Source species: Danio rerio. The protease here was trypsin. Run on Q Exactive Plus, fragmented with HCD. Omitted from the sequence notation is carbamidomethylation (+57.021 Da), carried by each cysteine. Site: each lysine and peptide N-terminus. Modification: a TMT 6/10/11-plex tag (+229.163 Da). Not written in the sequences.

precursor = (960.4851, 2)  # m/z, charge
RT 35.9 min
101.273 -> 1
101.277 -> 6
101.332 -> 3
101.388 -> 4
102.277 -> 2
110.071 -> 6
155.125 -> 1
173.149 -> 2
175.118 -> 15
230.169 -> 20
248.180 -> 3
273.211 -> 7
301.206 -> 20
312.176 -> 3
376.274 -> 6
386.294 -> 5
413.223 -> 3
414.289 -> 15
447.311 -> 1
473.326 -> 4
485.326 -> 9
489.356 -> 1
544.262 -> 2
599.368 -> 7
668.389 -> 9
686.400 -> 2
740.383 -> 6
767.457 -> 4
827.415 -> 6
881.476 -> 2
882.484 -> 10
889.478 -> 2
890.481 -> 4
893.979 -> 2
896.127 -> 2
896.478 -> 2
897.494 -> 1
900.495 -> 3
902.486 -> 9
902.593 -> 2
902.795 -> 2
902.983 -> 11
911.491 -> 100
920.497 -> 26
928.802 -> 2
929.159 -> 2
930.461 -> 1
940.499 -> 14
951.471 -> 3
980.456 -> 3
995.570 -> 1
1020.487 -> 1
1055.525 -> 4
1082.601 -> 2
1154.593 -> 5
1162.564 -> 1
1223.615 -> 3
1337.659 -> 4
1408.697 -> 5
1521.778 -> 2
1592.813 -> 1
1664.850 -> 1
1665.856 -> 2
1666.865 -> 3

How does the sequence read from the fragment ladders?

Neutral mass 1918.956 Da (precursor m/z 960.4851, 2+).

Beginning at water plus a proton (19.018), read the y ions from the C-terminus:
y1 175.118: +156.100 = R
y2 312.176: +137.058 = H
y3 413.223: +101.047 = T
y4 544.262: +131.039 = M
y6 740.383: +196.121 = a gap that may be P + V (this step gives no order)
y7 827.415: +87.032 = S
y8 940.499: +113.084 = L/I
y9 1055.525: +115.026 = D
y10 1154.593: +99.068 = V
What is left from the last y ion to MH+: 765.37 = a stretch of undetermined residues

b ions, from the N-terminus, starting at a proton (1.007):
b1 301.206: +300.199 = A with the terminal +229.16
b2 414.289: +113.083 = L/I
b3 485.326: +71.037 = A
b4 599.368: +114.042 = N
b 980.456: +381.088 = a stretch of undetermined residues

b 599.368 plus y 1154.593 differs from the neutral mass plus two protons by 167.01 = S(+79.97)

Combined: ALANS(ph)VDLS[196.121]MTHR. These steps give only the mass of each gap. Read L as L or I.

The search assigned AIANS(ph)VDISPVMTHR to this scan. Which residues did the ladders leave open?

PV accounts for the 196.121 gap (calc. 196.121).
The peptide's calculated mass is 1918.954 Da.

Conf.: high
Matched peaks: 110.071 immonium H, 175.118 y1, 230.169 tag ion, 273.211 a1, 301.206 b1, 312.176 y2, 386.294 a2, 413.223 y3, 414.289 b2, 485.326 b3, 544.262 y4, 599.368 b4, 668.389 b5-H3PO4, 740.383 y6, 767.457 b6-H3PO4, 827.415 y7, 882.484 b7-H3PO4, 911.491 prec-H3PO4^2, 940.499 y8, 951.471 prec-H2O^2, 980.456 b7, 995.570 b8-H3PO4, 1055.525 y9, 1082.601 b9-H3PO4, 1154.593 y10, 1162.564 b9-H2O, 1223.615 y11-H3PO4, 1337.659 y12-H3PO4, 1408.697 y13-H3PO4, 1521.778 y14-H3PO4